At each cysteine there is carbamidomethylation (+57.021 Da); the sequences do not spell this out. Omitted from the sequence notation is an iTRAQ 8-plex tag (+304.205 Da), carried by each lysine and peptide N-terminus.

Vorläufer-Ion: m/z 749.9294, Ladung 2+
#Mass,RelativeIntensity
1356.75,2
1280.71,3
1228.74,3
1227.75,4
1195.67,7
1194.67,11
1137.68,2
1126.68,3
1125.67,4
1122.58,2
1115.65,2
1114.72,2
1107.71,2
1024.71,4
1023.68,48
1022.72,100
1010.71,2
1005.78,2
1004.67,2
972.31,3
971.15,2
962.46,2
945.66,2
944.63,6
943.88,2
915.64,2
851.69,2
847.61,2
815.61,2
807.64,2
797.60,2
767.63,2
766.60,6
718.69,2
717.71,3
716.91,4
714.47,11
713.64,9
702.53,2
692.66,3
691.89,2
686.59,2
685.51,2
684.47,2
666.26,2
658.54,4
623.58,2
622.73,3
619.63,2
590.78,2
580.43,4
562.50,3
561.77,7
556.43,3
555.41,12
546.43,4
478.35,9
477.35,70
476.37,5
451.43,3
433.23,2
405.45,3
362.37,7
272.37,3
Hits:
1. GDPQLEGLIPR	99%
Modifications: only the fixed ones
Elemental formula: C59[13C]7H111N18[15N]O20
Monoisotopic mass: 1497.8458 Da
Precursor mass error: -1.0 ppm
Matched intensity: 64%
Bonds covered: 6 of 10
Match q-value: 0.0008
Precursor neutral mass: 1497.844 Da
Residues the ladder does not order: P3-L5, G7-L8, P10-R11
Ion assignments: 272.37: y2; 555.41: y5; 1022.72: y9; 1137.68: y10; 362.37: b1; 477.35: b2; 815.61: b5; 944.63: b6; 1114.72: b8; 1227.75: b9; 1004.67: y9-H2O; 546.43: a3; 478.35: b2 isotope; 945.66: b6 isotope; 1023.68: y9 isotope; 1115.65: b8 isotope; 1228.74: b9 isotope

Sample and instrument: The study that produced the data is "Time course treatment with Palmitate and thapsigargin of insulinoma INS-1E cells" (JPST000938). Derived from Rattus rattus. Experimental condition: material: INS-1E insulinoma cells; strain: INS-1E. Proteins were proteolysed with trypsin. For these measurements the instrument was LTQ Orbitrap Velos and fragmentation was done by CID. The fragment scans are low resolution (about ±0.5 m/z).